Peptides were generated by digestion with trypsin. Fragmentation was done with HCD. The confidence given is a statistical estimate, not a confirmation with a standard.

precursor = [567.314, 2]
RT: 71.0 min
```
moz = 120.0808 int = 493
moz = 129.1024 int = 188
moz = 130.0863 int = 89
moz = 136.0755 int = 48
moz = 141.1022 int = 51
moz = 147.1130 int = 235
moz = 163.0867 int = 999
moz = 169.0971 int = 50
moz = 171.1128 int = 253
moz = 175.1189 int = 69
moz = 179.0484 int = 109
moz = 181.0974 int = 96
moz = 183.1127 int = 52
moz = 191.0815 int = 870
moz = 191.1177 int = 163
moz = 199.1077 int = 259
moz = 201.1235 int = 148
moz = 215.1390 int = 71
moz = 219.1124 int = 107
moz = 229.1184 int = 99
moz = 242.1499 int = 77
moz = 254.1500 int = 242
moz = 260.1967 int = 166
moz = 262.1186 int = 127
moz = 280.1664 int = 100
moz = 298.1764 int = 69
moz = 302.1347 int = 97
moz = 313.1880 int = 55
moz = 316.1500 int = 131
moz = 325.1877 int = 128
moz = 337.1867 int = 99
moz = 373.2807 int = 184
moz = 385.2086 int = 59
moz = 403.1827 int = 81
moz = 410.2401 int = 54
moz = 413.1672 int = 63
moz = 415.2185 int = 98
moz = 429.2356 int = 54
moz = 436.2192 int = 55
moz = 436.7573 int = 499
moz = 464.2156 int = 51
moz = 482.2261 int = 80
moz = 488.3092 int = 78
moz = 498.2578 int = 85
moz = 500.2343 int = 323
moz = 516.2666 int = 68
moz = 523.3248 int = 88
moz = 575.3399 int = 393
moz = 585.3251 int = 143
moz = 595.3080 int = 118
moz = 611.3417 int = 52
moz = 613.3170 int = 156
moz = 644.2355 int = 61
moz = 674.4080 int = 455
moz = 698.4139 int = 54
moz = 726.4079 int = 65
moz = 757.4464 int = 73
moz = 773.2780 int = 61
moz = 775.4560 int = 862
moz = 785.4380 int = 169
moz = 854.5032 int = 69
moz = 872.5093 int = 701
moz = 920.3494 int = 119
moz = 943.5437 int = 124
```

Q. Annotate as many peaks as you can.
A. 147.1130 -> y1 +K, 260.1967 -> y2 +L, 373.2807 -> y3 +L, 488.3092 -> y4 +D, 575.3399 -> y5 +S, 674.4080 -> y6 +V, 775.4560 -> y7 +T, 872.5093 -> y8 +P, 436.7573 -> y8^2+, 943.5437 -> y9 +A, 191.0815 -> b1 +(+43.01)-F, 262.1186 -> b2 +A, 129.1024 -> y1-H2O, 130.0863 -> y1-NH3, 757.4464 -> y7-H2O, 854.5032 -> y8-H2O, 163.0867 -> a1, 141.1022 -> internal-AP-CO, 169.0971 -> internal-AP, 171.1128 -> internal-PT-CO, 181.0974 -> internal-PT-H2O, 183.1127 -> internal-TV-H2O, 199.1077 -> internal-PT, 201.1235 -> internal-TV, 229.1184 -> internal-DL, 280.1664 -> internal-PTV-H2O, 298.1764 -> internal-PTV, 302.1347 -> internal-VSD, 316.1500 -> internal-SDL, 385.2086 -> internal-PTVS, 403.1827 -> internal-TVSD, 415.2185 -> internal-VSDL, 429.2356 -> internal-SDLL, 500.2343 -> internal-PTVSD, 613.3170 -> internal-PTVSDL, 120.0808 -> immonium F

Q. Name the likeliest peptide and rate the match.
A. (+43.01)-FAPTVSDLLK 99%

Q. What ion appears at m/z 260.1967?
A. Identity of m/z 260.1967: y2 - the last 2 residues (LK), charge 1+.

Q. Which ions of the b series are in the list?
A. b1 and b2.